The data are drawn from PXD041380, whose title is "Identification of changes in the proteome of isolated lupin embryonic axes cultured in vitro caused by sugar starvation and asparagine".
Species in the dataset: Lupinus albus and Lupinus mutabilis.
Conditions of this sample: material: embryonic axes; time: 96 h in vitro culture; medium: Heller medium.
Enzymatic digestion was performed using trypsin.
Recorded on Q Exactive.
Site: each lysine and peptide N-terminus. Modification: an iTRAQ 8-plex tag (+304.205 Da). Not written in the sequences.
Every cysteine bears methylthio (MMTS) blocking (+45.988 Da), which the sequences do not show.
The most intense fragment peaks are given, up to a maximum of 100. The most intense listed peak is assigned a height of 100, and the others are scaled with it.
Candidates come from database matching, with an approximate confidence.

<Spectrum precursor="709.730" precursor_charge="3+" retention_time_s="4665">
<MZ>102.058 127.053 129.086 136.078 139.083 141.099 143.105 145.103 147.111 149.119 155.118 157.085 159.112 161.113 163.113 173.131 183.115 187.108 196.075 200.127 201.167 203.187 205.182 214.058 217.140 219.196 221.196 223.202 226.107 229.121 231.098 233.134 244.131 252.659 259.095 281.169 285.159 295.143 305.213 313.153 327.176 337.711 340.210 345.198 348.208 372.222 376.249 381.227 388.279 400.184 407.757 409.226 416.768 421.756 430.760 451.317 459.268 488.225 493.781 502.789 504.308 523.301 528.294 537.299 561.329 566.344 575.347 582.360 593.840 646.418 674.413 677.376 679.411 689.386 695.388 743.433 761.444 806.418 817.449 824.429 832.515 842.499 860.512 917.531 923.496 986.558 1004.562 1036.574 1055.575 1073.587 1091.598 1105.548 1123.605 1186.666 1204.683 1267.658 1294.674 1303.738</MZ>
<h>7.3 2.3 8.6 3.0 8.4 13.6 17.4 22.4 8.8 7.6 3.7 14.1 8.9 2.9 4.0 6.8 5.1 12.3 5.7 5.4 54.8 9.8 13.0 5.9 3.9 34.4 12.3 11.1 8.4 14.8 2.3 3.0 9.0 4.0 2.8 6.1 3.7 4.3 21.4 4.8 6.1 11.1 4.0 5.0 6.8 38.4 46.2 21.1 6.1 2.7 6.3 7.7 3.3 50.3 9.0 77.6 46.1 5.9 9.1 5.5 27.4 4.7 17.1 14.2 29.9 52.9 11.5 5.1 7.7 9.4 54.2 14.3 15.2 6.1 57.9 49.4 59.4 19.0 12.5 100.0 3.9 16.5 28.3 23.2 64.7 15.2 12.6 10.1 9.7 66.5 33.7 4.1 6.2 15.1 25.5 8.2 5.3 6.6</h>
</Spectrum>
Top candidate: AQGISVGSSLVEEDK [50%]; AQGLSVGSSLVEEDK [50%]
Peak identities for the first candidate:
159.112	internal-SV-CO
187.108	internal-SV
305.213	cleaved tag
376.249	b(1)
451.317	y(1)
504.308	b(2)
561.329	b(3)
566.344	y(2)
646.418	a(4)
674.413	b(4)
677.376	y(3)-H2O
695.388	y(3)
743.433	b(5)-H2O
761.444	b(5)
806.418	y(4)-H2O
824.429	y(4)
832.515	a(6)
842.499	b(6)-H2O
860.512	b(6)
917.531	b(7)
923.496	y(5)
986.558	b(8)-H2O
1004.562	b(8)
1036.574	y(6)
1073.587	b(9)-H2O
1091.598	b(9)
1123.605	y(7)
1186.666	b(10)-H2O
1204.683	b(10)
1267.658	y(9)
1303.738	b(11)